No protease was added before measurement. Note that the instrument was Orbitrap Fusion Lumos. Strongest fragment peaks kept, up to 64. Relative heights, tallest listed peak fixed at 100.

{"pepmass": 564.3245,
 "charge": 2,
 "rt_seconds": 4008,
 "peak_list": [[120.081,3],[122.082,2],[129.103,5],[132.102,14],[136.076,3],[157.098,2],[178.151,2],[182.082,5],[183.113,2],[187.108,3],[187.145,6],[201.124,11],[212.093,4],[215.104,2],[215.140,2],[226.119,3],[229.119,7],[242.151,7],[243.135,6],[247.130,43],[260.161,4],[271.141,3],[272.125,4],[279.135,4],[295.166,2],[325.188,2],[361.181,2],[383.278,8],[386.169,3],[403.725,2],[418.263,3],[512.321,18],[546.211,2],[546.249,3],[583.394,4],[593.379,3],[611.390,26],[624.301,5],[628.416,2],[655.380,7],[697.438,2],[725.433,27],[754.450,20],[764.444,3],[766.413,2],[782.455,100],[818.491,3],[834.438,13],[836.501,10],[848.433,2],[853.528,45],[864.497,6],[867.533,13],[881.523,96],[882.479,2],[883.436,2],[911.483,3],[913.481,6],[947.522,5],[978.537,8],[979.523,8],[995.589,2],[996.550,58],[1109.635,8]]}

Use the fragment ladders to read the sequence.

For the precursor at m/z 564.3245 in charge state 2+, the neutral mass is 1126.634 Da.

b ions read from the N-terminal end; the starting point is a proton (1.007):
b? 383.278: +382.271 = a gap, not read here
b? 512.321: +129.043 = E
b? 611.390: +99.069 = V
b? 725.433: +114.043 = N
b? 782.455: +57.022 = G
b? 881.523: +99.068 = V
b? 996.550: +115.027 = D
The last b ion falls 113.08 short of MH+ minus water, which corresponds to L/I

Result: [382.271]EVNGVDL, incomplete where a mass is shown. Each L may be isoleucine.

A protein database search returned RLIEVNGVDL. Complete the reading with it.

382.271 = RLI (calculated 382.269)
Whole peptide: calculated 1126.635 Da, measured 1126.634.

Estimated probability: 0.99
Labelled peaks:
| m/z | ion |
|---|---|
| 132.102 | y(1) +L |
| 247.130 | y(2) +D |
| 383.278 | b(3) +RLI |
| 512.321 | b(4) +E |
| 611.390 | b(5) +V |
| 725.433 | b(6) +N |
| 782.455 | b(7) +G |
| 881.523 | b(8) +V |
| 996.550 | b(9) +D |
| 229.119 | y(2)-H2O |
| 593.379 | b(5)-H2O |
| 764.444 | b(7)-H2O |
| 864.497 | b(8)-NH3 |
| 978.537 | b(9)-H2O |
| 979.523 | b(9)-NH3 |
| 583.394 | a(5) |
| 697.438 | a(6) |
| 853.528 | a(8) |
| 129.103 | int(GV-CO) |
| 157.098 | int(GV) |
| 187.108 | int(VD-CO) |
| 215.104 | int(VD) |
| 215.140 | int(IE-CO) |
| 243.135 | int(IE) |
| 271.141 | int(VNG) |
| 272.125 | int(GVD) |
| 386.169 | int(NGVD) |
Likely also present: KLIDGQVIQL/2 at m/z 563.85, with y(2) 260.161, b(6) 655.380, b(7) 754.450, b(8) 867.533, b(9) 995.589